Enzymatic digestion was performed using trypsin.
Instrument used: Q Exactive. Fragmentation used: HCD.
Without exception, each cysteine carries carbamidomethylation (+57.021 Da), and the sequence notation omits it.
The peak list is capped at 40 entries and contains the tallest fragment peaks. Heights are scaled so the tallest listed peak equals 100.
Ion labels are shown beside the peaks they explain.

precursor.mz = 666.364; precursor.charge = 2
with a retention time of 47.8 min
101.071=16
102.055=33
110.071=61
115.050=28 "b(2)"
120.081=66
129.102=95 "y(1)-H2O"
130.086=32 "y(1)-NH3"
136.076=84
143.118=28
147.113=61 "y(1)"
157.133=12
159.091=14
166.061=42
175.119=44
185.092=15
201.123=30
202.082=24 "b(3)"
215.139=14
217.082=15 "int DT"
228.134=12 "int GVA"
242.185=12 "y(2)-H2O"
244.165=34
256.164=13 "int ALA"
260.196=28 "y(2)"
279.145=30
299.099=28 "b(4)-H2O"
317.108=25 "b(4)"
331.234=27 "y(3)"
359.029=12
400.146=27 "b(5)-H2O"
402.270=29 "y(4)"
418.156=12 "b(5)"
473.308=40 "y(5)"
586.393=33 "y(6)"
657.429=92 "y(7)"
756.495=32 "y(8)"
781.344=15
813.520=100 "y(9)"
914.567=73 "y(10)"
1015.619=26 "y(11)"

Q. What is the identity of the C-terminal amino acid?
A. Residue: lysine (K).

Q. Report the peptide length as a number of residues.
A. Peptide length = 15 residues.

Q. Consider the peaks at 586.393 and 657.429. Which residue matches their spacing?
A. Between the peaks lies a gap of 71.036, matching alanine (A), for which the residue mass is 71.037.

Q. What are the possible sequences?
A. GGSDTTGVALAAALK [secure]

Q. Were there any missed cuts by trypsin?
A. Missed sites: 0.